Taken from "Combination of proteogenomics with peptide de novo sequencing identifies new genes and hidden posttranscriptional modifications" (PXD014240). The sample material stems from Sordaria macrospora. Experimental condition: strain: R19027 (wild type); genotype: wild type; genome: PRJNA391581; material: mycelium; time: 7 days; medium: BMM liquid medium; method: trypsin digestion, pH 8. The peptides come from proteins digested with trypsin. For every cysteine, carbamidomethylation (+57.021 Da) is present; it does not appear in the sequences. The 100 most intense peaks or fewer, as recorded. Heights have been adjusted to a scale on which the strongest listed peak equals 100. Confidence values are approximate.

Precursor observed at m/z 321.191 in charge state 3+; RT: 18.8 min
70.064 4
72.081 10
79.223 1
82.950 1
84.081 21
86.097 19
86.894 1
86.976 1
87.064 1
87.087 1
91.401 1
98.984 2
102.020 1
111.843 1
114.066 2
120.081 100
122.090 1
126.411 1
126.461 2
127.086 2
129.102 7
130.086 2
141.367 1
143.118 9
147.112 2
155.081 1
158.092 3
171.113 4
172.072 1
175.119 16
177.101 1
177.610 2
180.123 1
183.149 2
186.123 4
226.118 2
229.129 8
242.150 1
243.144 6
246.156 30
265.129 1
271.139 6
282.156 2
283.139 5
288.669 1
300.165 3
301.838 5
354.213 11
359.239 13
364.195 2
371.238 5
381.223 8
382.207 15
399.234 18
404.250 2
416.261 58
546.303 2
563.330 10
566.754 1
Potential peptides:
  KNGVFGLAR (confidence 0.99)
Formula: C43H72N14O11 | Theoretical neutral mass: 960.5505 Da | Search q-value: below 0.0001 | Protein match: Phosphoglucomutase (SMACR_04221, A0A8S8ZTC5) | Protein's organism: Sordaria macrospora | Stretches of unproven order: K1-N2
Fragment ions: 72.081 is V immonium, 84.081 is K-NH3 immonium, 86.097 is L/I immonium, 120.081 is F immonium, 143.118 is int GL-CO, 158.092 is y1-NH3, 171.113 is int GL, 172.072 is int NG, 175.119 is y1, 180.123 is y3^2, 226.118 is b2-NH3, 229.129 is y2-NH3, 242.150 is int GLA, 243.144 is b2, 246.156 is y2, 271.139 is int NGV, 282.156 is b3-H2O, 283.139 is b3-NH3, 300.165 is b3, 359.239 is y3, 371.238 is a4, 381.223 is b4-H2O, 382.207 is b4-NH3, 399.234 is b4, 416.261 is y4, 546.303 is b5, 563.330 is y5